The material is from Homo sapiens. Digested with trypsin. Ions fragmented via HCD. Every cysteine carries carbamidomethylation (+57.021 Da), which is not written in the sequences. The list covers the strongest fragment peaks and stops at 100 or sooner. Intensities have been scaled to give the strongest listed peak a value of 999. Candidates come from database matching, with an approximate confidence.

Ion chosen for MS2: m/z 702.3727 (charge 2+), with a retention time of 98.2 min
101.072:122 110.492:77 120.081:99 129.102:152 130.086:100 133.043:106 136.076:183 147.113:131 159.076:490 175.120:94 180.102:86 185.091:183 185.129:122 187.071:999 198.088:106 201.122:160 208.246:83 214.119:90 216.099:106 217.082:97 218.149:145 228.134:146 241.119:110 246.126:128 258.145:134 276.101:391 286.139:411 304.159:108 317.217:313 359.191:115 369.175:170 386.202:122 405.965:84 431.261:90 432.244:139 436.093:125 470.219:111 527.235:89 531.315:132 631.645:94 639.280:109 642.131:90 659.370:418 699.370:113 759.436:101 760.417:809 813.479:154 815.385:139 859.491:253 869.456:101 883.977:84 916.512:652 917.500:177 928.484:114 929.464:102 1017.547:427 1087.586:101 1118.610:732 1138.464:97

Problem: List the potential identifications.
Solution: DAVTTGVTGAVN[+0.9840]VAK, 99%

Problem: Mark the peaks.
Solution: 187.071 b2, 760.417 y8, 1118.610 y12, 916.512 y10, 159.076 a2, 1017.547 y11, 659.370 y7, 286.139 b3, 317.217 y3, 859.491 y9, 369.175 b4-H2O, 201.122 y2-NH3, 129.102 y1-H2O, 228.134 GAV internal, 218.149 y2, 432.244 y4, 258.145 a3, 531.315 y5, 147.113 y1, 359.191 VTTG internal, 470.219 b5-H2O, 130.086 y1-NH3